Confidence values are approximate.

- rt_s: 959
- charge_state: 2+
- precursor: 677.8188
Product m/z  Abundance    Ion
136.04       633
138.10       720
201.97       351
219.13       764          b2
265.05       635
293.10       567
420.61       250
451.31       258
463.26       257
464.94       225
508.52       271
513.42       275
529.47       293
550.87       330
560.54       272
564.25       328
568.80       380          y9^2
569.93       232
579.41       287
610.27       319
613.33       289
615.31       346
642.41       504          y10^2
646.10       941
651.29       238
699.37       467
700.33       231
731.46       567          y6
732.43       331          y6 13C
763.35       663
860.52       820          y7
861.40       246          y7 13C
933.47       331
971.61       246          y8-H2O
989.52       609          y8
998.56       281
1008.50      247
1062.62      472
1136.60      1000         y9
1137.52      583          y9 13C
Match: AM[Oxidation]FEEGEELRK
P(correct): 0.99
Modified residues: oxidation on M2
Formula: C57H91N15O21S
Precursor mass error: -0.3 ppm
Matched intensity: 35%
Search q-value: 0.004

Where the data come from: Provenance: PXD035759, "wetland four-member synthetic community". The enzyme used for digestion was trypsin. Spectra from LTQ Orbitrap Elite, fragmentation method HCD. Fragments were measured at unit resolution, so match them within 0.5 m/z.